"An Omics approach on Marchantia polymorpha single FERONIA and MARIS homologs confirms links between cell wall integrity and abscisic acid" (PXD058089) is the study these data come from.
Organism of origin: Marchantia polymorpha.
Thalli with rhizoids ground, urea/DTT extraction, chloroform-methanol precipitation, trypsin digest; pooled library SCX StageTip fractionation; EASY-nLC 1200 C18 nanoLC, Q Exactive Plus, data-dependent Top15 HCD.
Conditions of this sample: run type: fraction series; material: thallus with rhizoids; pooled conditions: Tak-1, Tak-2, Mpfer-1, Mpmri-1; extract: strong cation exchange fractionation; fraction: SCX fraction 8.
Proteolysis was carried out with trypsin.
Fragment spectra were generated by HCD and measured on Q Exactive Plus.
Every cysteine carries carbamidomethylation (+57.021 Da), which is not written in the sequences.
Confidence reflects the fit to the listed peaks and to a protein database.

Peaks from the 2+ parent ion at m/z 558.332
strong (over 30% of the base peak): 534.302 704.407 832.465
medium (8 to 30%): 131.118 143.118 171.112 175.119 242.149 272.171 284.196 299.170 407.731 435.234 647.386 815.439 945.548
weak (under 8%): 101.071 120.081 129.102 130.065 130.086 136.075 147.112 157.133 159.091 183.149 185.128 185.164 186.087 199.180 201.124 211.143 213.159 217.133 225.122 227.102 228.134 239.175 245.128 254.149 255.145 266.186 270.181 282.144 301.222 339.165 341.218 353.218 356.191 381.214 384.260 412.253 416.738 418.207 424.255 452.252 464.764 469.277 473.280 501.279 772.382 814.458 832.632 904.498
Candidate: GLIQGIVYPR
Match probability: 99%
Chemical formula: C52H86N14O13 | Theoretical neutral mass: 1114.6499 Da | Matched intensity: 79% | Cleavages seen: 8 of 9 | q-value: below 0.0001 | Neutral mass: 1114.649 Da
Peak annotations: 704.407 (y6), 832.465 (y7), 534.302 (y4), 435.234 (y3), 242.149 (internal IQ), 143.118 (a2), 272.171 (y2), 171.112 (b2), 815.439 (y7-NH3), 647.386 (y5), 284.196 (b3), 945.548 (y8), 299.170 (internal IQG), 175.119 (y1), 255.145 (y2-NH3), 101.071 (immonium Q), 136.075 (immonium Y), 416.738 (y7++), 186.087 (internal QG), 452.252 (b5-NH3), 418.207 (y3-NH3), 270.181 (internal GIV), 412.253 (b4), 469.277 (b5), 185.164 (internal IV-CO), 384.260 (a4), 266.186 (b3-H2O), 473.280 (y8++), 213.159 (internal IV), 464.764 (y8-NH3++)